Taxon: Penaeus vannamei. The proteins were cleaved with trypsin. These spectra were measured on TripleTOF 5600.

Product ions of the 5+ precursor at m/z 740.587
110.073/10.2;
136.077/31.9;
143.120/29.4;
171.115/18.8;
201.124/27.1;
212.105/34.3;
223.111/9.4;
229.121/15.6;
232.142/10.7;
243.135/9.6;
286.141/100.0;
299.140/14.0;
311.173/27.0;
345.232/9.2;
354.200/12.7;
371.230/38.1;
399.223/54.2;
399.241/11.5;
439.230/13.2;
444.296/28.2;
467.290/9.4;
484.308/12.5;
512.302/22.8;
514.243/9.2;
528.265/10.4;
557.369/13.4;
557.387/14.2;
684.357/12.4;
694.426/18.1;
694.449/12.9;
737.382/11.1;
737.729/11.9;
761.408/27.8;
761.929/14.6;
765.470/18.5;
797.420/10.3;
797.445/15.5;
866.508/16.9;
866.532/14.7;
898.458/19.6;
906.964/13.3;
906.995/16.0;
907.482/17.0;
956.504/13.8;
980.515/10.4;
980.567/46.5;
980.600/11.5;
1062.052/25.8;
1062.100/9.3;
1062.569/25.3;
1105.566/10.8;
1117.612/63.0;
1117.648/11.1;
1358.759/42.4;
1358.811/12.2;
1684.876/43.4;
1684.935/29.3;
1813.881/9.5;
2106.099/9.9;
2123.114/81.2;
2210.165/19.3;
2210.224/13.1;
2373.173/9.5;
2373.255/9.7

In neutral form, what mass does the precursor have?
3697.899 Da, found by subtracting 1.00728 from the m/z and multiplying the difference by 5.

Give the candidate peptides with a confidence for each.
{"GIDILGDIIESSLYSPNVQYYGALHNTAHIVLGR": 0.99}

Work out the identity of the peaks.
232.142 (y2), 345.232 (y3), 444.296 (y4), 557.369 (y5), 694.426 (y6), 765.470 (y7), 866.532 (y8), 980.567 (y9), 1117.612 (y10), 1358.759 (y13), 761.408 (y14++), 1684.876 (y15), 906.964 (y16++), 956.504 (y17++), 2123.114 (y19), 1062.052 (y19++), 2210.165 (y20), 1105.566 (y20++), 737.382 (y20+++), 2373.173 (y21), 171.115 (b2), 286.141 (b3), 399.223 (b4), 512.302 (b5), 684.357 (b7), 797.445 (b8), 898.458 (y16-NH3++), 2106.099 (y19-NH3), 143.120 (a2), 371.230 (a4), 484.308 (a5), 201.124 (int SL), 212.105 (int PN), 229.121 (int ID), 243.135 (int IE), 311.173 (int PNV), 439.230 (int PNVQ), 110.073 (imm. H), 136.077 (imm. Y), 737.729 (y20+++ isotope), 1062.569 (y19++ isotope)

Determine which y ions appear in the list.
y2, y3, y4, y5, y6, y7, y8, y9, y10, y13, y14, y15, y16, y17, y19, y20 and y21.

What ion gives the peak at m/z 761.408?
The m/z 761.408 peak is y14++, meaning the last 14 residues (YGALHNTAHIVLGR), charge 2+.

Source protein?
Hemocyanin (A0A1Y0DT76), residues 334 to 367; the same sequence is also encoded elsewhere (other genes: 4).

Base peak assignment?
The signal at m/z 286.141 corresponds to b3, namely the first 3 residues (GID), charge 1+.